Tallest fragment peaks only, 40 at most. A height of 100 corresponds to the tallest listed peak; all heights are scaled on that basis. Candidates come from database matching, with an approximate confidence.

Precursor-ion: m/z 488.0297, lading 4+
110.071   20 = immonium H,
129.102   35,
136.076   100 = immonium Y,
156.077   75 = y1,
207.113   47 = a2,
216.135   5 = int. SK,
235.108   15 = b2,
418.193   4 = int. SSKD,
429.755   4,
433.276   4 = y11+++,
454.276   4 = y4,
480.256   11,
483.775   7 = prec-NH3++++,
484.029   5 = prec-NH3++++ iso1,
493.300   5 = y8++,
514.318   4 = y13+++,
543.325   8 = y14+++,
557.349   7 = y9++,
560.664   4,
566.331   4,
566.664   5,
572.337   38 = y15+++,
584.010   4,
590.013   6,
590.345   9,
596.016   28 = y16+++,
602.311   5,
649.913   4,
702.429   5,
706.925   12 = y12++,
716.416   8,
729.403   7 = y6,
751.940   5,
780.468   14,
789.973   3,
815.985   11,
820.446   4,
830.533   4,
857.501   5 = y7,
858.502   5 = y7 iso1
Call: YASSKDAIKKKFQGIKH
Estimated confidence: confident
PTMs: none
Chemical formula: C89H145N25O24
From protein: Destrin (DSTN, P60981)
Position in protein: 117-133
Protein's organism: Homo sapiens
Neutral mass: 1948.090 Da
Order not shown by the fragments: A7-I8, F12-Q13, G14-K16

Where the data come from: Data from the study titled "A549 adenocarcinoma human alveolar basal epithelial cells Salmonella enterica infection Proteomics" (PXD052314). The study covers Escherichia coli and Homo sapiens. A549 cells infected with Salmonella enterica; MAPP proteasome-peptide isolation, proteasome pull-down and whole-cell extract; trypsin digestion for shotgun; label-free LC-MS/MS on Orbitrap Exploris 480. Digestion enzyme: none used. Mass spectrometer: Orbitrap Exploris 480. Fragmentation method: HCD.